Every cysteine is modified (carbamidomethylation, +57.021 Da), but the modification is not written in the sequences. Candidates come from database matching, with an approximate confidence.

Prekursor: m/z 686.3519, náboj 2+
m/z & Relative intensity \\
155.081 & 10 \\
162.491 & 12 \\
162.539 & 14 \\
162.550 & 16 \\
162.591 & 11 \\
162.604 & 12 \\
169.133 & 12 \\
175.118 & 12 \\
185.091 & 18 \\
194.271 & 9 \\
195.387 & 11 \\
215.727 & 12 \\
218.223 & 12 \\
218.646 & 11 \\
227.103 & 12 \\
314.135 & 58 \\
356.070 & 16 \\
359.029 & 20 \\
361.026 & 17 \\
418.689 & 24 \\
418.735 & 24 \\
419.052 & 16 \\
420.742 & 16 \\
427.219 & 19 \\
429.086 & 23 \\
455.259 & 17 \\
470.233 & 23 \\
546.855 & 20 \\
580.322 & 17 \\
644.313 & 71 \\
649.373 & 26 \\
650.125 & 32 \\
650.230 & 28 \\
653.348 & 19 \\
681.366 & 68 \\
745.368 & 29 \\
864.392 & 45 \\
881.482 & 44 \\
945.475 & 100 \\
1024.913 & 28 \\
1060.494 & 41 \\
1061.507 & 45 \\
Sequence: SPELSLTPQM(+15.99)PR (confident, 99%)
Modified residues: oxidation on M10 | Elemental formula: C58H98N16O20S | Calculated mass: 1370.6864 Da | Error: +2.1 ppm | Matched intensity: 41% | Cleavages seen: 6 of 11 | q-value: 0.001 | Residues whose order the peaks leave open: S1-P2, S5-L6, P8-P11
Peak identities:
175.118 y1
185.091 b2
314.135 b3
427.219 b4
580.322 y5-CH4SO
644.313 y5
681.366 y6-CH4SO
745.368 y6
881.482 y8-CH4SO
945.475 y8

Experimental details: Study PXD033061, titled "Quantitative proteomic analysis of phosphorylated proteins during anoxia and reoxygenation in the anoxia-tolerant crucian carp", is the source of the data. The sample material stems from Carassius carassius. Experimental condition: material: brain; extract: phosphopeptides (TiO2 enrichment). Enzyme used for proteolysis: trypsin. Instrument for these spectra: Q Exactive.